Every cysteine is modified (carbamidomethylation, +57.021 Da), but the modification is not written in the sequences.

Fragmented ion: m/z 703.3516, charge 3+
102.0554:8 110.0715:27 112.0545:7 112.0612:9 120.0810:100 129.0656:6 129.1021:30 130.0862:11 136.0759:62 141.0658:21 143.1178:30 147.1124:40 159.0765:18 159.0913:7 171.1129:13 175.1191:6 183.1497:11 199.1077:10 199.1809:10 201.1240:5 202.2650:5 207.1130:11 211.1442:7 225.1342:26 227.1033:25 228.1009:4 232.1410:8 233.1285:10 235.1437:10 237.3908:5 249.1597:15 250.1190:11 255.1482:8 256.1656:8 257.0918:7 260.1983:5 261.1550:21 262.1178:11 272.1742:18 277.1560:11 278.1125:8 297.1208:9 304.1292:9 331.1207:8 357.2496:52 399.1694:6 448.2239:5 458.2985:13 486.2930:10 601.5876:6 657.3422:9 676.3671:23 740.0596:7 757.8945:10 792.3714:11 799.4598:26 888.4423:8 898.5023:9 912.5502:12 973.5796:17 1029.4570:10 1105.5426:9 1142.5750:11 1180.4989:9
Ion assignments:
147.1124  y1+ +K
260.1983  y2+ +L
357.2496  y3+ +P
458.2985  y4+ +T
799.4598  y7+ +NLN
912.5502  y8+ +L
676.3671  y13++
757.8945  y14++ +Y
888.4423  y16++ +FN
159.0765  b2+ +GT
129.1021  y1-H2O+
130.0862  y1-NH3+
141.0658  b2-H2O+
228.1009  b3-H2O+
129.0656  internal-GA
171.1129  internal-TP-CO
183.1497  internal-PL-CO
199.1077  internal-TP
211.1442  internal-PL
250.1190  internal-NY-CO
262.1178  internal-FN
278.1125  internal-NY
110.0715  H immonium
120.0810  F immonium
136.0759  Y immonium
Shortlist:
1. GTSSFNYSGASHLNLNTPLK [confident]
Mods: none
Elemental formula: C92H142N26O31
Calculated mass: 2107.0334 Da
Precursor error: -0.2 ppm
Share of listed intensity explained: 57%
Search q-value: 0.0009
Protein match: TldD/PmbA (TPE_2188, S5ZPV5)
Observed mass: 2107.033 Da
Residues whose order the peaks leave open: G1-T2, F5-N6, S8-H12, N14-N16

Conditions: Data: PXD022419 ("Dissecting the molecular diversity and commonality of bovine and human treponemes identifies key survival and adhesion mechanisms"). The proteins underwent trypsin digestion. Measurements were performed with Q Exactive as the instrument.